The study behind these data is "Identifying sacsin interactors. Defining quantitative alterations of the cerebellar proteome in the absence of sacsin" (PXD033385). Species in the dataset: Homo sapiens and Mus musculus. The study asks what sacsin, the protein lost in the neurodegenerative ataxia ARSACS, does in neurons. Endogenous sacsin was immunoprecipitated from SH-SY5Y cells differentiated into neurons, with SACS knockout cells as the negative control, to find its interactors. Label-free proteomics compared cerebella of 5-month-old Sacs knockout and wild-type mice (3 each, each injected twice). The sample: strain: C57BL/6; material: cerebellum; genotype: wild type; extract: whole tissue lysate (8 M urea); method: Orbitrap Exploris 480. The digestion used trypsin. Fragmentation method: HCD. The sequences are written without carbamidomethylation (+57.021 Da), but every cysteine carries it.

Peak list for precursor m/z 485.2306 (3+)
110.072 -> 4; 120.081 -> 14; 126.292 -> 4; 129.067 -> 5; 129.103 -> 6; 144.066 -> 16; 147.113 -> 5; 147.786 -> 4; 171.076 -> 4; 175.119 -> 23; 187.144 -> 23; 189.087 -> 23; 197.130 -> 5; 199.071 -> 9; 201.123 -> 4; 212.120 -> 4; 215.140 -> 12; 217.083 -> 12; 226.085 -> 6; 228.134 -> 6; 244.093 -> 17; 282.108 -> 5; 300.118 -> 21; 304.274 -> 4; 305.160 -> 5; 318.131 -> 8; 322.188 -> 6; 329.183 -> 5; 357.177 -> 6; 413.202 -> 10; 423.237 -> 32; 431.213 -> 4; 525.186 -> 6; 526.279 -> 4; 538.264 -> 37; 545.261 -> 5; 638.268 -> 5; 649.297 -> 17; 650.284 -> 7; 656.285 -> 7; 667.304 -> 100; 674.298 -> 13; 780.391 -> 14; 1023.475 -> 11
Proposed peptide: DTTINEIEDTFR (very high)
PTMs: none | Elemental formula: C61H96N16O25 | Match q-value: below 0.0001 | Observed mass: 1452.670 Da | Stretches of unproven order: D1-T2
Explained peaks: 120.081 is imm(F); 175.119 is y1; 187.144 is int(TI-CO); 189.087 is a2; 197.130 is int(TI-H2O); 199.071 is b2-H2O; 212.120 is y3++; 215.140 is int(TI); 217.083 is b2; 226.085 is int(NE-H2O); 228.134 is int(IN); 244.093 is int(NE); 300.118 is b3-H2O; 305.160 is y2-NH3; 318.131 is b3; 322.188 is y2; 329.183 is int(TIN); 357.177 is int(INE); 413.202 is b4-H2O; 423.237 is y3; 431.213 is b4; 538.264 is y4; 545.261 is b5; 649.297 is y5-H2O; 650.284 is y5-NH3; 656.285 is b6-H2O; 667.304 is y5; 674.298 is b6; 780.391 is y6; 1023.475 is y8